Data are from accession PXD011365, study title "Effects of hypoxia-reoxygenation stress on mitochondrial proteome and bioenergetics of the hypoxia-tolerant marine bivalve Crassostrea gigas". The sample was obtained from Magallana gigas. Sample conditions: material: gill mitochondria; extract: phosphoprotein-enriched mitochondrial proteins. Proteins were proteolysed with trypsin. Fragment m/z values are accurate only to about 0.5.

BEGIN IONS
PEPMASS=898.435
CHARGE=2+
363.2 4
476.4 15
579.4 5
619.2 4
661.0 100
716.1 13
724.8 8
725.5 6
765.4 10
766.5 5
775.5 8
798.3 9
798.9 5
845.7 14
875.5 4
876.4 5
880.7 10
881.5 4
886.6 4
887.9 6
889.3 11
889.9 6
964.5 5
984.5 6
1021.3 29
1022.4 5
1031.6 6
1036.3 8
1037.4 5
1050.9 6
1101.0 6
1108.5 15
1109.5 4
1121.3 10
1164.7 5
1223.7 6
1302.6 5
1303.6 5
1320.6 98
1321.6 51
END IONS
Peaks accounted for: {"b4+": 476.4, "y5+": 579.4, "y13++": 661.0, "y14-H2O++": 716.1, "y14++": 724.8, "y7+": 765.4, "y7+ iso1": 766.5, "b7+": 775.5, "y15++": 798.3, "y8-NH3+": 876.4, "b9-NH3+": 886.6, "parent-H2O++": 889.3, "y9+": 964.5, "y10+": 1021.3, "y10+ iso1": 1022.4, "b10+": 1031.6, "y11+": 1108.5, "y11+ iso1": 1109.5, "y12+": 1223.7, "y13-H2O+": 1302.6, "y13+": 1320.6, "y13+ iso1": 1321.6}
Leading candidate: ISFQPN[+0.9840]SGAQGEYAGLR, probability 98%
Monoisotopic mass: 1794.8537 Da | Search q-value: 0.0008 | Precursor neutral mass: 1794.855 Da | Stretches of unproven order: I1-S2, A9-Q10, G11-E12, Y13-R17